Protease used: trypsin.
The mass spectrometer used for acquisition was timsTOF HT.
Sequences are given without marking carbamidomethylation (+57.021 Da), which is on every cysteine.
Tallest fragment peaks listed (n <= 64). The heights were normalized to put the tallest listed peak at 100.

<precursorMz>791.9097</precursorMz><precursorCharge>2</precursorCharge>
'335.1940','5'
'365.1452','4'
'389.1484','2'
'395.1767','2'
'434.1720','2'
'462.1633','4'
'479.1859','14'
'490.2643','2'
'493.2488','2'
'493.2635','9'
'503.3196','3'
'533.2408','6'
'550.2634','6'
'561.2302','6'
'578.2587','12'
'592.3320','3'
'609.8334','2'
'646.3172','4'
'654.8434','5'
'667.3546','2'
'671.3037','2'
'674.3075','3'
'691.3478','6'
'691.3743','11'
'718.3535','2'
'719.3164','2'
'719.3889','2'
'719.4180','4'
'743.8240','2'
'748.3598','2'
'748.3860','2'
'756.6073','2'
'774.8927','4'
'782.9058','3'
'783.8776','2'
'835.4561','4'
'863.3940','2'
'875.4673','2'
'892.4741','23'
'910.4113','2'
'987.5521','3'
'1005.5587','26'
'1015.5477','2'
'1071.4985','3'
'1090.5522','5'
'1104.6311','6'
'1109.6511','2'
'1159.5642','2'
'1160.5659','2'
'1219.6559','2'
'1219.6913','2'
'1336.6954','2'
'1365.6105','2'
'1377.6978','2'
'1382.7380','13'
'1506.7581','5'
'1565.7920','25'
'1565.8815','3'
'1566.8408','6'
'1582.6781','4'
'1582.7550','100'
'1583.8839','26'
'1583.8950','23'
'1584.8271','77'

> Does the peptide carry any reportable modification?
Yes, this peptide has deamidation on N8.

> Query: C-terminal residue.
Lysine (K)

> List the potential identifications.
- SNYNVLGN(+0.98)KVSASTK [99%]

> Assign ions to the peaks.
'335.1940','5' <y_3>
'365.1452','4' <b_3>
'389.1484','2' <unknown>
'395.1767','2' <unknown>
'434.1720','2' <unknown>
'462.1633','4' <b_4-NH3>
'479.1859','14' <b_4>
'490.2643','2' <int YNVL>
'493.2488','2' <unknown>
'493.2635','9' <y_5>
'503.3196','3' <unknown>
'533.2408','6' <unknown>
'550.2634','6' <a_5>
'561.2302','6' <b_5-NH3>
'578.2587','12' <b_5>
'592.3320','3' <y_6>
'609.8334','2' <y_12++>
'646.3172','4' <unknown>
'654.8434','5' <unknown>
'667.3546','2' <unknown>
'671.3037','2' <unknown>
'674.3075','3' <b_6-NH3>
'691.3478','6' <b_6>
'691.3743','11' <y_13++>
'718.3535','2' <unknown>
'719.3164','2' <unknown>
'719.3889','2' <unknown>
'719.4180','4' <unknown>
'743.8240','2' <unknown>
'748.3598','2' <b_7>
'748.3860','2' <y_14++>
'756.6073','2' <unknown>
'774.8927','4' <unknown>
'782.9058','3' <p-H2O++>
'783.8776','2' <unknown>
'835.4561','4' <y_8>
'863.3940','2' <b_8>
'875.4673','2' <unknown>
'892.4741','23' <y_9>
'910.4113','2' <unknown>
'987.5521','3' <y_10-H2O>
'1005.5587','26' <y_10>
'1015.5477','2' <unknown>
'1071.4985','3' <unknown>
'1090.5522','5' <b_10>
'1104.6311','6' <y_11>
'1109.6511','2' <unknown>
'1159.5642','2' <b_11-H2O>
'1160.5659','2' <b_11-NH3>
'1219.6559','2' <unknown>
'1219.6913','2' <unknown>
'1336.6954','2' <unknown>
'1365.6105','2' <unknown>
'1377.6978','2' <unknown>
'1382.7380','13' <unknown>
'1506.7581','5' <unknown>
'1565.7920','25' <unknown>
'1565.8815','3' <unknown>
'1566.8408','6' <unknown>
'1582.6781','4' <unknown>
'1582.7550','100' <unknown>
'1583.8839','26' <unknown>
'1583.8950','23' <unknown>
'1584.8271','77' <unknown>

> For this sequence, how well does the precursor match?
That is an error of +3.2 ppm, since the calculated m/z is 791.9072.